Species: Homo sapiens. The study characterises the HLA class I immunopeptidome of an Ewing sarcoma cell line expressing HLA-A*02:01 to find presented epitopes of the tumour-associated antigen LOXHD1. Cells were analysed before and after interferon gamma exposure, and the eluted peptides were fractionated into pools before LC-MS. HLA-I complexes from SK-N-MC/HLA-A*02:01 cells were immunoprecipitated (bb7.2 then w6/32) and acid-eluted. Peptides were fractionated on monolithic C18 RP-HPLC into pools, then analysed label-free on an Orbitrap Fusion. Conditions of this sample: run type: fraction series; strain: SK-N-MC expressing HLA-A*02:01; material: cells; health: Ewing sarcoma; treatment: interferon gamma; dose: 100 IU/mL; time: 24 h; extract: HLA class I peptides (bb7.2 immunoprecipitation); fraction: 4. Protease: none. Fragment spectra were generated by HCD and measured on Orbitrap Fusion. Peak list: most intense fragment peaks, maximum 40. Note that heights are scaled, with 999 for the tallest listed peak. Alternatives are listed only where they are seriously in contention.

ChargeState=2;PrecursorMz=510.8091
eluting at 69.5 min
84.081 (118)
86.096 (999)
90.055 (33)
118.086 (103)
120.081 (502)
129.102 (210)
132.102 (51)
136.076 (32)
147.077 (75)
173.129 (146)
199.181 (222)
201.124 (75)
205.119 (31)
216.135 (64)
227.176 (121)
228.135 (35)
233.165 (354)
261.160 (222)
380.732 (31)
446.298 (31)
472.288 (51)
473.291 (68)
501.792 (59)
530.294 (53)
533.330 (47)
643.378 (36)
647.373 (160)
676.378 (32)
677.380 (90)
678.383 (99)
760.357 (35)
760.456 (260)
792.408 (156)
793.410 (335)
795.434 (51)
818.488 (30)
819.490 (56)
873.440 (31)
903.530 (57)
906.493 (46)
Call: FLINSKSLV
Certainty: 99%
Lower-ranked matches: -
PTMs: none; Elemental formula: C48H81N11O13; Share of listed intensity explained: 68%; Cleavages seen: 5 of 8; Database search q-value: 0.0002; Protein's organism: Homo sapiens; Measured neutral mass: 1019.604 Da; Stretches of unproven order: F1-L2, K6-L8
Annotated peaks: imm K-NH3 = 84.08 | imm L/I = 86.10 | y1 = 118.09 | imm F = 120.08 | int(SL-CO) = 173.13 | int(LI-CO) = 199.18 | int(SL) = 201.12 | int(SK) = 216.14 | int(LI) = 227.18 | int(IN) = 228.14 | a2 = 233.17 | b2 = 261.16 | y7++ = 380.73 | y4 = 446.30 | y5 = 533.33 | y6 = 647.37 | y7 = 760.46 | b8 = 903.53